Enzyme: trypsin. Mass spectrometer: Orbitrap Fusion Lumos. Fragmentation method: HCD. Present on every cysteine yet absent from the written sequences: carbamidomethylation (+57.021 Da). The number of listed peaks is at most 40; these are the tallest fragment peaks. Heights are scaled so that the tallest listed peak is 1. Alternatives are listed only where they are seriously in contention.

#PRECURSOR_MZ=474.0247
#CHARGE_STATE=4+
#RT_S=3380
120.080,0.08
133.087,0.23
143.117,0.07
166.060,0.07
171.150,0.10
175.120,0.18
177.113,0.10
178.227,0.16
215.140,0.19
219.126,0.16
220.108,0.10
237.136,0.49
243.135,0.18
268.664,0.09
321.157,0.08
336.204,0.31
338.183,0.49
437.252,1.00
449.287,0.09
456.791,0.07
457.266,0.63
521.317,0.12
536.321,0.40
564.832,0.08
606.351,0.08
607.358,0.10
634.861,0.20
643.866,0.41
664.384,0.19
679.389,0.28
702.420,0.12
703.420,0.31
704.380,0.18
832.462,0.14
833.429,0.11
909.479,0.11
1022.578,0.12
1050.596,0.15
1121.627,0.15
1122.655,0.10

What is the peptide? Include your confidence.
1. VHVLPRPLESTGAVVYR	99%

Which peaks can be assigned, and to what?
437.25	y3
338.18	y2
237.14	b2
643.87	b12++
536.32	y4
336.20	b3
679.39	b13++
634.86	b12-H2O++
215.14	internal-LE-CO
664.38	y6
175.12	y1
243.14	internal-LE
521.32	b9++
607.36	y5
449.29	b4
268.66	y4++
321.16	y2-NH3
606.35	b11-H2O++
564.83	b10++
456.79	b8++

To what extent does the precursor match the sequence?
The calculated m/z equals 474.0231; accordingly, the error equals +3.4 ppm.

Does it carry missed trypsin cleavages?
There are none.